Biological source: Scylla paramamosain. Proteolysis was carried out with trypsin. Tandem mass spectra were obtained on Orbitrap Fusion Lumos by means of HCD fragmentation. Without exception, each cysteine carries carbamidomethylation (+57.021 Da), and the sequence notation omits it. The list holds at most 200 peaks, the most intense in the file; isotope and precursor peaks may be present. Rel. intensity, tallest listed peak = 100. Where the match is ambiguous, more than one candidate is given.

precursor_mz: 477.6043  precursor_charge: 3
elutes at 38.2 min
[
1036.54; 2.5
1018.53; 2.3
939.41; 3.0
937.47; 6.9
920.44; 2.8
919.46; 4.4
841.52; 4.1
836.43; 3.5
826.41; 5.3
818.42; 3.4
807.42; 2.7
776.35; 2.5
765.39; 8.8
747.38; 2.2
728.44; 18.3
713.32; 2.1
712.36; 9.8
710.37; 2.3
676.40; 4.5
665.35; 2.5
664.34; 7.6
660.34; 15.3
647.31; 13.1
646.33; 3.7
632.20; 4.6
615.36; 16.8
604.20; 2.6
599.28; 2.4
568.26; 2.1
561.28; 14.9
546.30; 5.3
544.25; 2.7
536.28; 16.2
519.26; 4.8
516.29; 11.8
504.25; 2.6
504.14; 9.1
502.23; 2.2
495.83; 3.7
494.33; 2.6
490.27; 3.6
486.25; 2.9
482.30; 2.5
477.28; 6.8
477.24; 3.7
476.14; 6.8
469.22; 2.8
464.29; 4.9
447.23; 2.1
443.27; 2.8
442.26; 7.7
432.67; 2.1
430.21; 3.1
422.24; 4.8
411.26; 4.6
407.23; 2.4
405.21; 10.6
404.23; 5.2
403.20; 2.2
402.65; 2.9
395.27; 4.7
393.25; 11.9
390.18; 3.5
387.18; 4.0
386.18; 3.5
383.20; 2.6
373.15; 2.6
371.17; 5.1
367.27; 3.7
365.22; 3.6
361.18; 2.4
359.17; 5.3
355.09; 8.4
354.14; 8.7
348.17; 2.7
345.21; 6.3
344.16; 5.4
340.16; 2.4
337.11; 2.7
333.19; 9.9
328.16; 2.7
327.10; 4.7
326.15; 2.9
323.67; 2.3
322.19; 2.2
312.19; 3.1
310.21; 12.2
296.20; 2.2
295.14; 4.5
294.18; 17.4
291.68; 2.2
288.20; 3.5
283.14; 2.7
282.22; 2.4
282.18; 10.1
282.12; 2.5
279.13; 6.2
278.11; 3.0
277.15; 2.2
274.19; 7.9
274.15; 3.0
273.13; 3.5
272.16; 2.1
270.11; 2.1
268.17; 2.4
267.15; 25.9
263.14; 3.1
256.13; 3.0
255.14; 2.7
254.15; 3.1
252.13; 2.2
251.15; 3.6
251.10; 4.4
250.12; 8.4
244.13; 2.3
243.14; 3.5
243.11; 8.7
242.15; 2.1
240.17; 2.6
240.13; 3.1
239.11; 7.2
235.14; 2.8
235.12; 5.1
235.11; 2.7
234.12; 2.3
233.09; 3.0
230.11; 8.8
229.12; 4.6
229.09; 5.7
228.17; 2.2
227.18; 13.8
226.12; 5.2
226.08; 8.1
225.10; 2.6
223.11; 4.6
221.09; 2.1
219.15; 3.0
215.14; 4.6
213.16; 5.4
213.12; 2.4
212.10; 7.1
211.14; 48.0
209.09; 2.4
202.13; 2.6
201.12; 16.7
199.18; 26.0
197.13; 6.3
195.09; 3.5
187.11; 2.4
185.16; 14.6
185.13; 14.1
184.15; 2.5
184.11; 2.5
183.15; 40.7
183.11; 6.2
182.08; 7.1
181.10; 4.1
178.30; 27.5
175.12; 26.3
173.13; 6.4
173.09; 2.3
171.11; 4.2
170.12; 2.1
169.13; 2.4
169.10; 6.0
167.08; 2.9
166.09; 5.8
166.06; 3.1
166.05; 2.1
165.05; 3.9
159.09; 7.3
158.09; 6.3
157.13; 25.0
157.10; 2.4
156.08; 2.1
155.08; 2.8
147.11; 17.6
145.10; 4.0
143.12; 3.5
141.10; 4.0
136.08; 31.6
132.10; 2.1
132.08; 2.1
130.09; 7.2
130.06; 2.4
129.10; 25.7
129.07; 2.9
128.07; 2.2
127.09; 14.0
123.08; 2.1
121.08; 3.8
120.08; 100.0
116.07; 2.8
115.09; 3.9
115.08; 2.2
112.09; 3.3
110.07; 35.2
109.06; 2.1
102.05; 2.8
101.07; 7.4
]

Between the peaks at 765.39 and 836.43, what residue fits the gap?
Observed 71.04, residue mass 71.04, matched to alanine (A).

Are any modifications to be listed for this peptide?
Modifications to report: none.

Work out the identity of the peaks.
147.11 (y1) | 294.18 (y2) | 422.24 (y3) | 536.28 (y4) | 664.34 (y5) | 765.39 (y6) | 383.20 (y6^2) | 836.43 (y7) | 937.47 (y8) | 1036.54 (y9) | 185.13 (b2) | 282.18 (b3) | 395.27 (b4) | 494.33 (b5) | 129.10 (y1-H2O) | 130.09 (y1-NH3) | 277.15 (y2-NH3) | 404.23 (y3-H2O) | 405.21 (y3-NH3) | 519.26 (y4-NH3) | 647.31 (y5-NH3) | 747.38 (y6-H2O) | 818.42 (y7-H2O) | 919.46 (y8-H2O) | 1018.53 (y9-H2O) | 157.13 (a2) | 367.27 (a4) | 254.15 (int(VTA-H2O)) | 272.16 (int(VTA)) | 310.21 (int(PLV)) | 326.15 (int(TQN-H2O)) | 344.16 (int(TQN)) | 371.17 (int(QNQ)) | 390.18 (int(NQF)) | 411.26 (int(PLVT)) | 482.30 (int(PLVTA)) | 101.07 (Imm-Q) | 120.08 (Imm-F) | 121.08 (Imm-F+i) | 665.35 (y5+i)

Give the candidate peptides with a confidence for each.
LAPLVTATQNQFK
Est. probability: 99%

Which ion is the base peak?
m/z 120.08 = Imm-F; the immonium ion of phenylalanine.